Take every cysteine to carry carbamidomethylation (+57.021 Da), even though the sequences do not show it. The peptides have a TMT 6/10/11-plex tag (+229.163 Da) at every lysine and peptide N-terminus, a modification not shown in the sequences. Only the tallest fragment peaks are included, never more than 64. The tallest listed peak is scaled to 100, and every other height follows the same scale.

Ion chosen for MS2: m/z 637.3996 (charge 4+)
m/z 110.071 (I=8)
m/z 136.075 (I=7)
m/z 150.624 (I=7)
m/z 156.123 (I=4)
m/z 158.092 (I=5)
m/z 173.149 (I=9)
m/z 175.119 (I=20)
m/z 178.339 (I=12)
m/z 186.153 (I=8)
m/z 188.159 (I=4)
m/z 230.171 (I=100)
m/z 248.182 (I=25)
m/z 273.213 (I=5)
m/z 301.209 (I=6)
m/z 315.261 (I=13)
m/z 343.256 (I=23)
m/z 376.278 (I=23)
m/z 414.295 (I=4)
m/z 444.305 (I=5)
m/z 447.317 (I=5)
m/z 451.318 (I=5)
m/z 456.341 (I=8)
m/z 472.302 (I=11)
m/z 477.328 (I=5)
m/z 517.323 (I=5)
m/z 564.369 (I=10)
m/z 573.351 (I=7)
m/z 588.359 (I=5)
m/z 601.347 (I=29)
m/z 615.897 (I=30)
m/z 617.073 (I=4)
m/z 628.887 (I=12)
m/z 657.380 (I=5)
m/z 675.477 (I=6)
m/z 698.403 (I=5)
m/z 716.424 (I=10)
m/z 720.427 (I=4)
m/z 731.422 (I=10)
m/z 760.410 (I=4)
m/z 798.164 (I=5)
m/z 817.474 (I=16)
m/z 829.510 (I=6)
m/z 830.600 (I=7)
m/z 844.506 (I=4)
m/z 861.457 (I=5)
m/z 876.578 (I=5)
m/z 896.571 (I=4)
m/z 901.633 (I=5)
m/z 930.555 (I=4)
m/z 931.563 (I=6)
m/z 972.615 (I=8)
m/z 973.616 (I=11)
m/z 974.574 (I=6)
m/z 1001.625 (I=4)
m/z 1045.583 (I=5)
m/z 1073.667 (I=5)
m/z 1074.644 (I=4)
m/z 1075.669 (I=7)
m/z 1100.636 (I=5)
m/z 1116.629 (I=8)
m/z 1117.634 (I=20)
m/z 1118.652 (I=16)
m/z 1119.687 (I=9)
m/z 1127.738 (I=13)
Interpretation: IEEPPPAKVPEAPKK
Confidence: confident, 99%
PTMs: only the fixed ones
Chemical formula: C107[13C]16H204N22[15N]4O30
Theoretical neutral mass: 2545.5655 Da
Explained intensity: 43%
Bonds covered: 9 of 14
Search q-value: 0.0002
Source protein: Titin (TTN, Q8WZ42)
Fragment assignments:
230.171  whole tag
601.347  b3
343.256  b1
376.278  y1
1127.738  y6
315.261  a1
472.302  b2
973.616  y12^2+
564.369  y6^2+
830.600  y3
573.351  a3
301.209  y4^3+
876.578  y10^2+
444.305  a2
698.403  b4
901.633  y4
451.318  y4^2+
617.073  y11^3+

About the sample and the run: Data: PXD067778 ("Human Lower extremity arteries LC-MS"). The sample under study is from Homo sapiens. The study screens proteins in lower extremity arteries from patients with type 2 diabetes and from non-diabetic controls to find therapeutic targets for diabetic vascular complications. Three diabetic and three control artery samples, obtained at amputation, were labelled with a 6-plex TMT and measured together in repeated injections. Recorded for this sample: material: lower extremity artery. Digested with trypsin. Note that the data were acquired on TripleTOF 5600 with HCD fragmentation.